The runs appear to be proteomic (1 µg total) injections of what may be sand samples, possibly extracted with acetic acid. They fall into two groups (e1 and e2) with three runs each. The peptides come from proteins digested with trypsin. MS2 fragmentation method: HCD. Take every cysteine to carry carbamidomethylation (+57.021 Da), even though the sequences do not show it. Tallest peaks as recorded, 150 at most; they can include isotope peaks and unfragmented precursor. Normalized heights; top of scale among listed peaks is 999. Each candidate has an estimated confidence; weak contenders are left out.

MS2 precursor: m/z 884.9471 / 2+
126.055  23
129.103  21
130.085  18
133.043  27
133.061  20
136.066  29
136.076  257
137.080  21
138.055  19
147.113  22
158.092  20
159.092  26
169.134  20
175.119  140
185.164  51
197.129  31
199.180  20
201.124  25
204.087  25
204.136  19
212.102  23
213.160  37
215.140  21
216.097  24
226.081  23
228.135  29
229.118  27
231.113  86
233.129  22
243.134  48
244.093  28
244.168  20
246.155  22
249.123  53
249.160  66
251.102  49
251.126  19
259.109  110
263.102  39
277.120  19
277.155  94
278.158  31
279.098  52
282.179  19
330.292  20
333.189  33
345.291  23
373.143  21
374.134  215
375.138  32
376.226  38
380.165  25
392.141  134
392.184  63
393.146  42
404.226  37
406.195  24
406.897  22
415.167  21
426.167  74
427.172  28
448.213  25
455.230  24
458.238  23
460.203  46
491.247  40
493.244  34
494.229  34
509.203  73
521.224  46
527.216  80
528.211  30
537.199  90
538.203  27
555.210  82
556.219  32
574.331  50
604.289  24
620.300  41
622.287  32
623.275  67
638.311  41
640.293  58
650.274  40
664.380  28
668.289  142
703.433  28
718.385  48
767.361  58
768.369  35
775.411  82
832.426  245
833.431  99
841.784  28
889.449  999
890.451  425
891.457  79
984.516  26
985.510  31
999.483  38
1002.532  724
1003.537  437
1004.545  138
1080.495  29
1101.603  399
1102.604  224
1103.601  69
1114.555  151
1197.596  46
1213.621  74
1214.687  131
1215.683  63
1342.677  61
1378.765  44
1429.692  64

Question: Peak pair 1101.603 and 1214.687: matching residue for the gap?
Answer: The spacing of 113.084 matches leucine or isoleucine (L/I), whose residue mass is 113.084.

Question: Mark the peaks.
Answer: y1 175.119; y2 246.155; y3 333.189; y4 404.226; y6 574.331; y8 718.385; y9 775.411; y10 832.426; y11 889.449; y12 1002.532; y13 1101.603; y14 1214.687; b2 277.120; b4 555.210; b5 668.289; b6 767.361; y1-NH3 158.092; y12-H2O 984.516; y12-NH3 985.510; b2-H2O 259.109; b3-H2O 374.134; b4-H2O 537.199; a2 249.123; a4 527.216; LV-CO internal 185.164; LV internal 213.160; IGG internal 228.135; YL-CO internal 249.160; DY-CO internal 251.102; FD internal 263.102; YL internal 277.155; DY internal 279.098; YLV internal 376.226; DYL internal 392.184; FDY internal 426.167; DYLV internal 491.247; immonium Y 136.076; immonium Y M+1 137.080; YL internal M+1 278.158; b3-H2O M+1 375.138; FDY internal M+1 427.172; b4-H2O M+1 538.203; b6 M+1 768.369; y10 M+1 833.431; y11 M+1 890.451; y11 M+2 891.457; y12 M+1 1003.537; y12 M+2 1004.545; y13 M+1 1102.604; y13 M+2 1103.601; y14 M+1 1215.683

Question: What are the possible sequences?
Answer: EFDYLVIGGGSGGIASAR [0.99]

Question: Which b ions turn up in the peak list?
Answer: b2, b4, b5 and b6.